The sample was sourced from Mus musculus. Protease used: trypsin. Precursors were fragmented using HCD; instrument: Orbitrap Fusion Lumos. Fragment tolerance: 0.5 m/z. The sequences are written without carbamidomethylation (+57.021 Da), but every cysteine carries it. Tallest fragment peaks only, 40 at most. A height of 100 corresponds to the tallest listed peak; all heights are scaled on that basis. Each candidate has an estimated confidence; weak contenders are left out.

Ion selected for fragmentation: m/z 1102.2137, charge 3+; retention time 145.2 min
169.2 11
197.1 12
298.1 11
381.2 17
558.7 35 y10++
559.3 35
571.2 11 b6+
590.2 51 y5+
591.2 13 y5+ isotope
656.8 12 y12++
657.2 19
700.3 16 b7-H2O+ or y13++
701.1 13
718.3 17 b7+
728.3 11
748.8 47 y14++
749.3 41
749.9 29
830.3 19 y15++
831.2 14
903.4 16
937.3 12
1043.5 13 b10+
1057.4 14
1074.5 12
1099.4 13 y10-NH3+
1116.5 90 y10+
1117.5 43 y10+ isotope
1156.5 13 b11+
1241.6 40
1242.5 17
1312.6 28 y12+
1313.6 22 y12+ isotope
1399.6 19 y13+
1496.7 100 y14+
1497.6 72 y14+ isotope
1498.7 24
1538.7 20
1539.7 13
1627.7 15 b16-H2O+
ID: ETIAGVM(ox)PDLLSSDLSYPSPVPTSQLPSACR
P(correct): 90%
Next best: none close
PTMs: oxidation on M7
Theoretical neutral mass: 3303.6003 Da
Mass error: +5.7 ppm
Share of listed intensity explained: 63%
Measured neutral mass: 3303.619 Da
Residues whose order the peaks leave open: E1-V6, P8-L10, S12-S16, P20-V21, P22-L26, P27-R31